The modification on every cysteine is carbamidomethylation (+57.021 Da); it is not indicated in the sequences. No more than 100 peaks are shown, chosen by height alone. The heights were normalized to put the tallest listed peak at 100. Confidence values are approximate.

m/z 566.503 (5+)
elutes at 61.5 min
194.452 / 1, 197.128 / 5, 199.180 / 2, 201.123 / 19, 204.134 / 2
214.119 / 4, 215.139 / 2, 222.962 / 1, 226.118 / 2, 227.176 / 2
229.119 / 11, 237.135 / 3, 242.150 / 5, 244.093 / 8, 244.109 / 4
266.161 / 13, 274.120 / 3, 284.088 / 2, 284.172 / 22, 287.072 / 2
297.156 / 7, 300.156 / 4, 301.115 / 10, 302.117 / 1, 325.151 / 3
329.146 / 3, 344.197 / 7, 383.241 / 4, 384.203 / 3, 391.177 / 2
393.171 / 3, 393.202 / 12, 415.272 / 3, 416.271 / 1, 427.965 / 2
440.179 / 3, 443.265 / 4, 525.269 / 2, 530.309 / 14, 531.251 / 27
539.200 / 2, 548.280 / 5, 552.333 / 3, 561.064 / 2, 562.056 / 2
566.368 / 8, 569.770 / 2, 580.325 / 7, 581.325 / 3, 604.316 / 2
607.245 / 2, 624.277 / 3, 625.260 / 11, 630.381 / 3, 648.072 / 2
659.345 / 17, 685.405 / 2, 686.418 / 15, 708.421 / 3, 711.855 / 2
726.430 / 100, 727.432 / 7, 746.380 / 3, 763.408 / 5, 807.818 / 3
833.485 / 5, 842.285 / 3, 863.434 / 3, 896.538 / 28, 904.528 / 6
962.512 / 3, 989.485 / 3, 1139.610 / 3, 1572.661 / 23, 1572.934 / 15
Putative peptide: RATSDKSWGFVLQGGVDQGLPVFVHK - fairly confident
Chemical formula: C129H198N36O36
Backbone bonds with an ion: 10 of 25
Neutral mass: 2827.479 Da
Explained peaks: y2 = 284.17, y3 = 383.24, y4 = 530.31, y6 = 726.43, y8 = 896.54, y10 = 1139.61, b5 = 531.25, b6 = 659.35, b7 = 746.38, b9 = 989.49, y2-H2O = 266.16, int. PV = 197.13, int. GGV = 214.12, int. VH = 237.14, int. LQ = 242.15, int. DQ = 244.09, int. WG = 244.11, int. SW = 274.12, int. DQG = 301.12, int. GGVD = 329.15, int. PVF = 344.20, int. FVH = 384.20, int. WGF = 391.18, int. PVFV = 443.27, int. PVFVH = 580.33, int. DQG iso1 = 302.12, int. PVFVH iso1 = 581.33, y6 iso1 = 727.43
Probably co-isolated: DLAFGNIVVGK, charge 2, m/z 566.82; its peaks: y2 = 204.13, b2 = 229.12, b3 = 300.16, y7 = 686.42, y8 = 833.49, y9 = 904.53

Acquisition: Material from Schistosoma mansoni was analysed. The digesting enzyme was trypsin.